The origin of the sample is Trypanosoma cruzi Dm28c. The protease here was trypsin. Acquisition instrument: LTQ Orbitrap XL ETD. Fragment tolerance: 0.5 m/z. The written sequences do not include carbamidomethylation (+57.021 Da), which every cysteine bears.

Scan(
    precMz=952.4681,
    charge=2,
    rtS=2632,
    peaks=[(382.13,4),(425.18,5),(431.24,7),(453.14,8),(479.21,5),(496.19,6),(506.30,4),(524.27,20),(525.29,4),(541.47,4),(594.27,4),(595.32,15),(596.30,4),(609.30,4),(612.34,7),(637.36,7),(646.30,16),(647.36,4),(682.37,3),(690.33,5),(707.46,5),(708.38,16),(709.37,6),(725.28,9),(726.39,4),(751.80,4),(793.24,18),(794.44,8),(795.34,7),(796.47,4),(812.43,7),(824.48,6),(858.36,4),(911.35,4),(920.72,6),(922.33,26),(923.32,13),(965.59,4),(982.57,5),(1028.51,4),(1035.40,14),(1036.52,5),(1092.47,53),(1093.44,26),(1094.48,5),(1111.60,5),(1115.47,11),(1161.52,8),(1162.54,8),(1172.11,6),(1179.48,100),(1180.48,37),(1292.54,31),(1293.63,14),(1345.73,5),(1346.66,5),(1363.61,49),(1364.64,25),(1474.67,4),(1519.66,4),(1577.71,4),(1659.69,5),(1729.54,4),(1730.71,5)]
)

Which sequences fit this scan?
AANAGGVAISGLEM(ox)SQNAAR (firm, 99%)

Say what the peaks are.
431.24: y4, 646.30: y6, 793.24: y7, 922.33: y8, 1035.40: y9, 1092.47: y10, 1179.48: y11, 1292.54: y12, 1363.61: y13, 682.37: y13^2, 1519.66: y15, 824.48: y17^2, 612.34: b8, 725.28: b9, 812.43: b10, 982.57: b12, 1111.60: b13, 1161.52: y11-H2O, 1162.54: y11-NH3, 1346.66: y13-NH3, 425.18: b6-NH3, 524.27: b7-NH3, 594.27: b8-H2O, 595.32: b8-NH3, 707.46: b9-H2O, 708.38: b9-NH3, 965.59: b12-NH3, 525.29: b7-NH3 M+1, 596.30: b8-NH3 M+1, 647.36: y6 M+1, 709.37: b9-NH3 M+1, 726.39: b9 M+1, 794.44: y7 M+1, 923.32: y8 M+1, 1036.52: y9 M+1, 1093.44: y10 M+1, 1180.48: y11 M+1, 1293.63: y12 M+1, 1364.64: y13 M+1

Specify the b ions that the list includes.
b8, b9, b10, b12 and b13.

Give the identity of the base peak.
Identity of m/z 1179.48: y11 - the last 11 residues (SGLEMSQNAAR), charge 1+.

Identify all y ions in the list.
y4, y6, y7, y8, y9, y10, y11, y12, y13, y15 and y17.

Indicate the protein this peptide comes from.
glutamate dehydrogenase (NADP(+)) (TCDM_10134, V5AND5), residues 203 to 222.